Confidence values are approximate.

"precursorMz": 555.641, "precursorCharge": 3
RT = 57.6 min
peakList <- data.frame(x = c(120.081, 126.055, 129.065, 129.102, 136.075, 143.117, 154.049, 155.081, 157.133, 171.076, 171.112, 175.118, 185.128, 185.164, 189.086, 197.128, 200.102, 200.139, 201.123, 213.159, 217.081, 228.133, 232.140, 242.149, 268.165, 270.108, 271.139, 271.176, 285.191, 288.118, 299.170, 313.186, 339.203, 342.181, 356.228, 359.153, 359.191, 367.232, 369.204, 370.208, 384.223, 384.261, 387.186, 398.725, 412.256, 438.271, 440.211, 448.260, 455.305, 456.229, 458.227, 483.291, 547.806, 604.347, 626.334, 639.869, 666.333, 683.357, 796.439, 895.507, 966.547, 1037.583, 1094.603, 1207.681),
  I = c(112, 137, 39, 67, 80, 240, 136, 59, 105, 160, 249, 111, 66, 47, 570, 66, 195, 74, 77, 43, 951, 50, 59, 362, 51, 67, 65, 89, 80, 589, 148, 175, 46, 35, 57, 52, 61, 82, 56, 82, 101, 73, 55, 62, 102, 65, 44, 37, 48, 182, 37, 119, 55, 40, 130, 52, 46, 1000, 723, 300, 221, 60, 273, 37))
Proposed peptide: SEAVALGAAVLGAVSHGR
Certainty: 0.99
Other candidates: nothing close
Molecular formula: C71H121N23O23
Species: Phaeodactylum tricornutum
Fragment annotation: y1 175.118, y2 232.140, y4 456.229, y6 626.334, y7 683.357, y7++ 342.181, y8 796.439, y8++ 398.725, y9 895.507, y9++ 448.260, y10 966.547, y11 1037.583, y12 1094.603, y12++ 547.806, y13 1207.681, y13++ 604.347, y14++ 639.869, b2 217.081, b3 288.118, b4 387.186, b5 458.227, y7-NH3 666.333, b3-H2O 270.108, b5-H2O 440.211, a2 189.086, a4 359.191, int. GA 129.065, int. AV-CO 143.117, int. AL-CO 157.133, int. AV 171.112, int. AL 185.128, int. VL-CO 185.164, int. GAA 200.102, int. VL 213.159, int. GAV 228.133, int. AVA 242.149, int. GAAV 299.170, int. ALGA 313.186

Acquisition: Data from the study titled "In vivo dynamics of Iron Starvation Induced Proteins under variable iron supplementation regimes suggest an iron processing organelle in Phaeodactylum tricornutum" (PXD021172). Sample species: Phaeodactylum tricornutum. Conditions of this sample: material: cells. Cleaved with trypsin. The data come from Q Exactive Plus.